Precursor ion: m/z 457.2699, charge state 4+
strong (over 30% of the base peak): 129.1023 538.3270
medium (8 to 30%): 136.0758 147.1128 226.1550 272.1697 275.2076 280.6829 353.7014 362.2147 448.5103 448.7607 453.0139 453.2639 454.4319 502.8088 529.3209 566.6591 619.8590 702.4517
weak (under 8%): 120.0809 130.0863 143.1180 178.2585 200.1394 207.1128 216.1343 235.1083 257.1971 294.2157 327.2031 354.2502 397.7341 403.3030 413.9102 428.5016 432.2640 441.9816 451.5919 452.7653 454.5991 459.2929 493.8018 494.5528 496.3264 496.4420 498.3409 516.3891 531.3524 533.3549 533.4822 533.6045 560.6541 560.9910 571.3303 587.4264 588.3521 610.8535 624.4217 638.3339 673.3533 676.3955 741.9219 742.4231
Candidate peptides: {"KSKMIYASSKDAIKKK": "99%"}
PTMs: none | Mass error: +0.5 ppm | Intensity explained: 68% | Cleavages seen: 14 of 15 | Stretches of unproven order: S9-K10
Marked peaks: {"129.10": "y1-18", "130.09": "y1-17", "136.08": "imm(Y)", "147.11": "y1", "207.11": "internal YA-28", "216.13": "b2", "235.11": "internal YA", "257.20": "y2-18", "275.21": "y2", "294.22": "y5^2", "327.20": "b3-17", "403.30": "y3", "452.77": "precursor-18^4", "453.01": "precursor-17^4", "453.26": "precursor-17^4 isotope", "459.29": "y8^2", "493.80": "y9-18^2", "502.81": "y9^2", "516.39": "y4", "529.32": "y10-18^2", "538.33": "y10^2", "560.65": "b15^3", "560.99": "b15^3 isotope", "566.66": "y15^3", "571.33": "b5-17", "587.43": "y5", "588.35": "b5", "610.85": "y11-18^2", "619.86": "y11^2", "676.40": "y12^2", "702.45": "y6", "741.92": "y13^2", "742.42": "y13^2 isotope"}

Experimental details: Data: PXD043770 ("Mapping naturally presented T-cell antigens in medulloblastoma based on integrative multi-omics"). Sample: Homo sapiens. Experimental condition: material: brain tumor tissue; clinical group: medulloblastoma; extract: HLA class II immunoprecipitation (Tü39 and L243). The peptides were analyzed without enzymatic digestion. Note that the data were acquired on Orbitrap Fusion Lumos with HCD fragmentation.